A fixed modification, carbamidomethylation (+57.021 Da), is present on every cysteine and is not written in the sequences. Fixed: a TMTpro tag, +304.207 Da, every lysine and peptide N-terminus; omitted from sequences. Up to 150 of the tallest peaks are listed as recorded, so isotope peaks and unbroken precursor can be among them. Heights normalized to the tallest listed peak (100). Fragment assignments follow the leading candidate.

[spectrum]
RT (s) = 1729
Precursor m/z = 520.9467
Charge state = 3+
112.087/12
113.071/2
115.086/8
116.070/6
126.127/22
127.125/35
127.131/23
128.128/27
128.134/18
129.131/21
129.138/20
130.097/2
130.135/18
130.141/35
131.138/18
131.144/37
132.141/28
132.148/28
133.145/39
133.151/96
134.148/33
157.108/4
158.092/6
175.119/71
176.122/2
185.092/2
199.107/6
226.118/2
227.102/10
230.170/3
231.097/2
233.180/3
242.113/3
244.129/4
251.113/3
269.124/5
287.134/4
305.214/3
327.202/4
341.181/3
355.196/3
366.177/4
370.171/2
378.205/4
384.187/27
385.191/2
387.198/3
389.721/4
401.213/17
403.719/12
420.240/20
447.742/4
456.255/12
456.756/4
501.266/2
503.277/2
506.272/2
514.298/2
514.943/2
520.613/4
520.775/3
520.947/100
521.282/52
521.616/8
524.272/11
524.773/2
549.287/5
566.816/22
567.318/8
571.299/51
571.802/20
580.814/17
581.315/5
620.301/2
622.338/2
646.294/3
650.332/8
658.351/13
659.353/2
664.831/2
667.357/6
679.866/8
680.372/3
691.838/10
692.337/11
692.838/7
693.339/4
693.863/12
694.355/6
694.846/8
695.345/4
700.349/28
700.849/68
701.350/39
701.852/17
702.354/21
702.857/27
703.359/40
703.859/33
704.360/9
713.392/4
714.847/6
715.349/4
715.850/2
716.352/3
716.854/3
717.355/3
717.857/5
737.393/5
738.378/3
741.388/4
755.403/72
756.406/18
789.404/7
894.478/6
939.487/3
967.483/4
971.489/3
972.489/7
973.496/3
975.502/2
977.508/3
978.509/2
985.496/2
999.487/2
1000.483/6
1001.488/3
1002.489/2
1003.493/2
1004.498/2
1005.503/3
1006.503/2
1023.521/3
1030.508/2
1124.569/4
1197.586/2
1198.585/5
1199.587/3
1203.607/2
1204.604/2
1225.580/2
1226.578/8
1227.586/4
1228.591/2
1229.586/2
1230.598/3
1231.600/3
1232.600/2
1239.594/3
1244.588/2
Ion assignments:
mz,ion
175.12,y_1
401.21,y_3
514.30,y_4
658.35,y_6
755.40,y_7
378.21,y_7++
456.26,y_8++
571.30,y_10++
420.24,b_1
650.33,b_3
403.72,b_4++
524.27,b_7++
580.81,b_8++
693.86,b_10++
157.11,y_1-H2O
158.09,y_1-NH3
287.13,y_2-NH3
384.19,y_3-NH3
737.39,y_7-H2O
738.38,y_7-NH3
894.48,y_8-NH3
447.74,y_8-NH3++
1124.57,y_10-NH3
789.40,b_4-NH3
1030.51,b_7-NH3
622.34,a_3
514.94,p-H2O+++
520.95,p+++
185.09,int(PS)
199.11,int(PE-CO)
227.10,int(PE)
231.10,int(SE(me))
242.11,int(PSG)
355.20,int(PSGI)
387.20,int(SE(me)R)
112.09,Imm-R-NH3
305.21,intact tag
126.13,reporter
127.13,reporter
127.13,reporter
128.13,reporter
128.13,reporter
129.13,reporter
129.14,reporter
130.14,reporter
130.14,reporter
131.14,reporter
131.14,reporter
132.14,reporter
132.15,reporter
133.15,reporter
133.15,reporter
134.15,reporter
176.12,y_1 13C
385.19,y_3-NH3 13C
456.76,y_8++ 13C
521.28,p+++ 13C
521.62,p+++ 13C2
524.77,b_7++ 13C
571.80,y_10++ 13C
581.32,b_8++ 13C
659.35,y_6 13C
756.41,y_7 13C
Hits:
1. DSE(me)RPSGIPER [0.60]
Precursor neutral mass: 1559.818 Da

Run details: The sample was taken from Homo sapiens. Protease used: trypsin. MS instrument: Orbitrap Exploris 480 | fragmentation: HCD.